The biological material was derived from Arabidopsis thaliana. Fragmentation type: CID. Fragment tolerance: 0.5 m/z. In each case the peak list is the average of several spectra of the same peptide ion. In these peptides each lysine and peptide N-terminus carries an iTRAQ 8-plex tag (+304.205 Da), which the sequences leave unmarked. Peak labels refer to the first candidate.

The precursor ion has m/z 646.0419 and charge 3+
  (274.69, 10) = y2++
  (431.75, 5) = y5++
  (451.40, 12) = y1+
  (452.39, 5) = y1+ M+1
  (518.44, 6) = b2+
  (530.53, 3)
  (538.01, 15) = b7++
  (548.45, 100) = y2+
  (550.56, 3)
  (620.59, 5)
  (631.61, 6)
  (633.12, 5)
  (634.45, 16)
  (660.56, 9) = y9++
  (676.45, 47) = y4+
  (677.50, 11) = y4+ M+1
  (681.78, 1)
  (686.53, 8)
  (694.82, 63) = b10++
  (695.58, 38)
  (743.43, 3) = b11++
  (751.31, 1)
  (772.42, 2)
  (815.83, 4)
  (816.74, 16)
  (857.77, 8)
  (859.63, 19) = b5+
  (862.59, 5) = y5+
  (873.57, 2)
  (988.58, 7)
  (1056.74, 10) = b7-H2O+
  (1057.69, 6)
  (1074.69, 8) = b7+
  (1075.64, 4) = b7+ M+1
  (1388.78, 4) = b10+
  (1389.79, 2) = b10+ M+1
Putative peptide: NVVIEQSWGAPK
Estimated confidence: almost certain
PTMs: only the fixed ones
Elemental formula: C74[13C]14H142N22[15N]2O24
Calculated monoisotopic mass: 1935.1039 Da